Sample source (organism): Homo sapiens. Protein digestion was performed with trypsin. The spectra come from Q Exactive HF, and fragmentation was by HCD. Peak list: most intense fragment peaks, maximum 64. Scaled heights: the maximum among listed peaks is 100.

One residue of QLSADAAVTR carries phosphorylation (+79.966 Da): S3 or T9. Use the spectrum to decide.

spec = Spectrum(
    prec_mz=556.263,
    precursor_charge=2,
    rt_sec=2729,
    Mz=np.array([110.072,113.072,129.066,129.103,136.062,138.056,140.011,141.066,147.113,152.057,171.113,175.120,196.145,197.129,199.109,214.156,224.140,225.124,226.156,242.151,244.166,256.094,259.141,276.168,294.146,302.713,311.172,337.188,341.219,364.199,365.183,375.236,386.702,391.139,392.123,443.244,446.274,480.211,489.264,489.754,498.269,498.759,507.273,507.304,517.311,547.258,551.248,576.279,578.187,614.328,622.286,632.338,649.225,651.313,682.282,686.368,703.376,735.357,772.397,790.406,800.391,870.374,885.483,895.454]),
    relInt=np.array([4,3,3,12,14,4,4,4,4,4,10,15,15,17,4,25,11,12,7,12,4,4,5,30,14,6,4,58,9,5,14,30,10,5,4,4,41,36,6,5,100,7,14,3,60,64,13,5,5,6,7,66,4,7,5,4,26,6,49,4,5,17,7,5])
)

The peptide is QLS[Phospho]ADAAVTR; the site is S3. For y4 at 446.274, y5 at 517.311 and y6 at 632.338, S3 gives a match and placement on T9 gives none.

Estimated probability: 99%
Matched peaks:
mz,ion
171.113,int AV
175.120,y1
214.156,a2
224.140,b2-H2O
225.124,b2-NH3
242.151,b2
259.141,y2-NH3
276.168,y2
311.172,b3-H3PO4
375.236,y3
386.702,y8-H3PO4++
391.139,b3-H2O
392.123,b3-NH3
443.244,y9-H3PO4++
446.274,y4
507.273,prec-H3PO4++
517.311,y5
547.258,prec-H2O++
578.187,b5-NH3
614.328,y6-H2O
632.338,y6
649.225,b6-NH3
703.376,y7
772.397,y8-H3PO4
870.374,y8
885.483,y9-H3PO4